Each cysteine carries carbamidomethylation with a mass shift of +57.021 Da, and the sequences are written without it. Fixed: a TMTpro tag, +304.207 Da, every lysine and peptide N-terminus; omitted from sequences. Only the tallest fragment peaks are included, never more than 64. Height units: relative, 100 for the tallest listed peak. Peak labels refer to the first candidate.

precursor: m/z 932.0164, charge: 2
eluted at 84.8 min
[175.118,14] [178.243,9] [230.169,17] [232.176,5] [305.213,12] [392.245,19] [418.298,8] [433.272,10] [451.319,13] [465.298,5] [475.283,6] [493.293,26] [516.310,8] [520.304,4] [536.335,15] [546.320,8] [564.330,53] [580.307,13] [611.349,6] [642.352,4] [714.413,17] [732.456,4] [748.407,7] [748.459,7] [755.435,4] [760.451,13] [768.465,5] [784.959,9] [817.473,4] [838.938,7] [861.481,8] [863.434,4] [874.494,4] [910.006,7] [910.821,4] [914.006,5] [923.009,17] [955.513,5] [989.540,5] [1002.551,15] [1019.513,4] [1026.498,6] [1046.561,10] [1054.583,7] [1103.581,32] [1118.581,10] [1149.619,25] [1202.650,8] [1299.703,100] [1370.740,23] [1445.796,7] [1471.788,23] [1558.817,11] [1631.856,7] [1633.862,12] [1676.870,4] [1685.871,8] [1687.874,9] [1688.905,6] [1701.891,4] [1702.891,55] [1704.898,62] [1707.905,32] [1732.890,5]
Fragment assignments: 175.118 = y1 +R; 516.310 = y4 +IVE; 714.413 = y6 +PT; 861.481 = y7 +F; 989.540 = y9 +GA; 1046.561 = y10 +G; 1103.581 = y11 +G; 1202.650 = y12 +V; 1299.703 = y13 +P; 1370.740 = y14 +A; 1471.788 = y15 +T; 392.245 = b1 +S; 493.293 = b2 +T; 564.330 = b3 +A; 760.451 = b5 +PV; 817.473 = b6 +G; 874.494 = b7 +G; 1002.551 = b9 +GA; 1149.619 = b10 +F; 1688.905 = b15; 475.283 = b2-H2O; 546.320 = b3-H2O; 465.298 = a2; 536.335 = a3; 732.456 = a5; 923.009 = precursor-H2O++; 305.213 = whole tag
Top hit: STAPVGGGAFPTIVER (near certain)
Modifications: only the fixed ones
Calculated monoisotopic mass: 1862.0223 Da
Precursor mass error: -2.1 ppm
Bonds covered: 11 of 15
Stretches of unproven order: G8-A9, P11-T12, I13-E15

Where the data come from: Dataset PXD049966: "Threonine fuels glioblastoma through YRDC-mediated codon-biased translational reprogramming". The sample material stems from Homo sapiens. Recorded for this sample: strain: GSC456; material: glioblastoma stem cells; health: glioblastoma; fraction: 04. Protease: trypsin. Mass spectrometer: Orbitrap Fusion Lumos. Fragmentation method: HCD.